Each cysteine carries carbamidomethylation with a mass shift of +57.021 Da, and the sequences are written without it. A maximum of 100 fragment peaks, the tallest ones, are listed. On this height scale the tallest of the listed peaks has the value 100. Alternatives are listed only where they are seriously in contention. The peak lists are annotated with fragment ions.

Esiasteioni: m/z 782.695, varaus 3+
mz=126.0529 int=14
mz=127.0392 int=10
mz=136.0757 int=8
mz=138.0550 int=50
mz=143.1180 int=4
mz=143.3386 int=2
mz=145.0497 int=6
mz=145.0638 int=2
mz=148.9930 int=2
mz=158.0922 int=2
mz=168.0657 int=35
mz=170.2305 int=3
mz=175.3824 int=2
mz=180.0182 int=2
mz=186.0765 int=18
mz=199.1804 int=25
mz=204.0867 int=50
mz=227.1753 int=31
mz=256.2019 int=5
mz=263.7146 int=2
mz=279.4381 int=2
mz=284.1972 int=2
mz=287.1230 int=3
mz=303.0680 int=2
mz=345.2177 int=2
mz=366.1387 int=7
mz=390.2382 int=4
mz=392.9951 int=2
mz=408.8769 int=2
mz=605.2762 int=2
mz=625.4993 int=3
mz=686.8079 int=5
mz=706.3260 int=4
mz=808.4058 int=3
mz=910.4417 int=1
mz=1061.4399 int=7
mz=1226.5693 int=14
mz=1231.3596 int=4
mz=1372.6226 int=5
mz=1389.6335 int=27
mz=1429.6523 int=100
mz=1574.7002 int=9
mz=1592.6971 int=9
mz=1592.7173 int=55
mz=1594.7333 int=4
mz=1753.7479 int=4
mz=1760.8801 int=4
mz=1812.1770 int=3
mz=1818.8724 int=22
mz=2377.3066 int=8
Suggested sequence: unknown
Neutral mass: 2345.063 Da

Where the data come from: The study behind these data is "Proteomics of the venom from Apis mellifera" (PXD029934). Biological source: Apis mellifera. Crude venom squeezed from glands and reservoirs into water; reduced, alkylated, trypsin-digested, desalted on C18; nano-LC on Acclaim PepMap C18 (123 min gradient) with Q Exactive HF-X, label-free data-dependent acquisition. The sample: material: crude venom. Protease used: trypsin. Analysis was carried out on Q Exactive HF-X.